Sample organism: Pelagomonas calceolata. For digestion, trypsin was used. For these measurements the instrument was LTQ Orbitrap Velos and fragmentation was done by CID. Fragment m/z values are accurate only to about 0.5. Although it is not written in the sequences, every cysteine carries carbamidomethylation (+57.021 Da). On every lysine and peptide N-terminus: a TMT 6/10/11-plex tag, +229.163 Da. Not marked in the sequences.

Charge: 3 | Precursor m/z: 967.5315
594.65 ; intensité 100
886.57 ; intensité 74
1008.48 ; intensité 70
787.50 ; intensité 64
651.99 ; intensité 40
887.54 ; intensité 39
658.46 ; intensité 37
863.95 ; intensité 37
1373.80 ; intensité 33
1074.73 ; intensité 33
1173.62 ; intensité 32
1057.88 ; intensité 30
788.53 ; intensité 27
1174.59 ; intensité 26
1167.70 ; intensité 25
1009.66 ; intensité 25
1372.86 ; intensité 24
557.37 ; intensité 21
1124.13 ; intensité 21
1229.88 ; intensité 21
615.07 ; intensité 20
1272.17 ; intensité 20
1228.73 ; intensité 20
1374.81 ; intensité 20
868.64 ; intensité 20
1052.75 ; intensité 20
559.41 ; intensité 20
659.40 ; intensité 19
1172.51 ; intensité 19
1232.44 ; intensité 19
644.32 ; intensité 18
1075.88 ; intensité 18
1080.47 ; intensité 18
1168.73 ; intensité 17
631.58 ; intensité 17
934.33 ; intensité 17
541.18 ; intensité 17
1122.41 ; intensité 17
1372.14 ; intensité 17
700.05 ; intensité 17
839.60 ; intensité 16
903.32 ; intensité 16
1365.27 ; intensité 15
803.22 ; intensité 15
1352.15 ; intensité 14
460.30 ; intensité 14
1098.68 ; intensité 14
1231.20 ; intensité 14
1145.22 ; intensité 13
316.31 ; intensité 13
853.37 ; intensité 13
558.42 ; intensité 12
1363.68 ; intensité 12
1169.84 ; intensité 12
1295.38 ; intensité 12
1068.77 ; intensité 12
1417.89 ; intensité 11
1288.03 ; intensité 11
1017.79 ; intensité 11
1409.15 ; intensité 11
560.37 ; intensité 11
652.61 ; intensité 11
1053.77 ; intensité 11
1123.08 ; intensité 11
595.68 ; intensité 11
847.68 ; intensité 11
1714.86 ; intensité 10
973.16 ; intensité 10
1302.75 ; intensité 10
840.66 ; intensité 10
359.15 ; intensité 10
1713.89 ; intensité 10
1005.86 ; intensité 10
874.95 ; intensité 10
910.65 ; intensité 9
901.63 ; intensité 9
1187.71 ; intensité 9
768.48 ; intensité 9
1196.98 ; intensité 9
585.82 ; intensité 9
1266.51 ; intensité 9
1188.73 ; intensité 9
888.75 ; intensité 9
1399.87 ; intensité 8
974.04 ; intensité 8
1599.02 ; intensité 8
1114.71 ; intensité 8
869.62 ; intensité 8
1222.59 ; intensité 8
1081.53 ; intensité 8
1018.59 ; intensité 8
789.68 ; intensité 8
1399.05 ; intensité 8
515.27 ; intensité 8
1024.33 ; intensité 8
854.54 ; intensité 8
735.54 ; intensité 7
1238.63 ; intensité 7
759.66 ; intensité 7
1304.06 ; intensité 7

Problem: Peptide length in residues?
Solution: It has 22 residues.

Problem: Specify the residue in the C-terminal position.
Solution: R (arginine).

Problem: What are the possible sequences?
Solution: ETVVEVPNVTWDDIGGLTDVKR (99%)

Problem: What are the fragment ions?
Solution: 316.31 (y3^2), 359.15 (b1), 460.30 (b2), 515.27 (y2-NH3), 559.41 (b3), 594.65 (y9^2), 631.58 (y3), 651.99 (y10^2), 658.46 (b4), 659.40 (b4+i), 759.66 (a5), 787.50 (b5), 788.53 (b5+i), 847.68 (y5), 853.37 (y13^2), 868.64 (b6-H2O), 869.62 (b6-H2O+i), 886.57 (b6), 887.54 (b6+i), 1008.48 (y16^2), 1017.79 (y7), 1057.88 (y17^2), 1074.73 (y8), 1075.88 (y8+i), 1122.41 (y18^2), 1187.71 (y9), 1188.73 (y9+i), 1272.17 (y21^2), 1302.75 (y10), 1363.68 (b21^2), 1417.89 (y11), 1599.02 (b12), 1713.89 (b13), 1714.86 (b13+i)

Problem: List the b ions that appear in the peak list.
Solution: b1, b2, b3, b4, b5, b6, b12, b13 and b21.

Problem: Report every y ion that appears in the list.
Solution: y3, y5, y7, y8, y9, y10, y11, y13, y16, y17, y18 and y21.

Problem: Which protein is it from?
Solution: Cell division cycle protein 48 (PECAL_2P16270, A0A8J2WV58), residues 456 to 477 (shared; other genes: 1).